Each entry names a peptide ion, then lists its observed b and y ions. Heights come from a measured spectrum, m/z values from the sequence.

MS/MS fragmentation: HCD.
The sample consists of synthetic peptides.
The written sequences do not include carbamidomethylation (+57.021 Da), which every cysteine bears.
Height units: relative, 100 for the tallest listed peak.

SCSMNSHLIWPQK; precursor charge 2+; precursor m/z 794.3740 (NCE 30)
147.113 13 y1
248.070 12 b2
275.171 5 y2
335.102 12 b3
372.224 100 y3
558.303 41 y4
670.843 6 y11^2
671.388 6 y5
804.276 14 b7
917.360 32 b8
1008.562 5 y8
1030.444 49 b9
1122.605 4 y9
1216.524 29 b10
1340.678 12 y11

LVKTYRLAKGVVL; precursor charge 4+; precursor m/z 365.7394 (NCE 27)
132.102 100 y1
213.160 37 b2
231.170 8 y2
341.255 3 b3
358.566 3 b9^3
377.573 2 b10^3
381.237 5 b6^2
410.596 22 b11^3
416.599 5 y11^3
428.292 10 y8^2
437.779 2 b7^2
442.302 2 b4
443.619 12 b12^3
449.622 11 y12^3
473.298 4 b8^2
509.824 25 y9^2
537.345 19 b9^2
560.348 24 y10^2
565.856 44 b10^2
615.390 41 b11^2
624.395 11 y11^2
761.467 5 b6
945.588 4 b8
1018.641 7 y9
1073.683 1 b9

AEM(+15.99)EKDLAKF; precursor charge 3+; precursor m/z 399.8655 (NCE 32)
166.086 100 y1
183.113 3 y3^2
201.087 54 b2
294.181 99 y2
348.122 10 b3
361.216 7 y6^2
365.218 49 y3
477.165 5 b4
478.302 25 y4
499.255 35 y8^2
563.776 19 y9^2
593.329 28 y5
720.287 21 b6
721.424 21 y6
833.371 17 b7
850.467 19 y7

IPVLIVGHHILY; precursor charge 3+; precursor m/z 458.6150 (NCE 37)
182.081 81 y1
211.144 18 b2
295.165 17 y2
310.213 100 b3
370.198 7 y6^2
408.249 3 y3
423.297 43 b4
483.798 13 b9^2
536.381 3 b5
545.308 34 y4
635.449 4 b6
682.367 5 y5
692.471 4 b7
739.389 10 y6
829.529 16 b8
838.457 11 y7
951.541 7 y8
966.588 8 b9
1064.625 10 y9

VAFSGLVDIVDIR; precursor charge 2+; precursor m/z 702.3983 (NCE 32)
171.113 44 b2
175.119 11 y1
288.203 100 y2
318.181 13 b3
403.230 14 y3
405.213 14 b4
415.243 1 y7^2
462.235 5 b5
471.785 1 y8^2
502.298 17 y4
543.811 1 y10^2
575.319 12 b6
615.382 35 y5
617.346 2 y11^2
652.864 1 y12^2
674.387 2 b7
730.409 78 y6
789.414 2 b8
829.478 89 y7
902.498 1 b9
942.562 22 y8
999.583 65 y9
1086.615 74 y10
1233.684 26 y11
1304.721 7 y12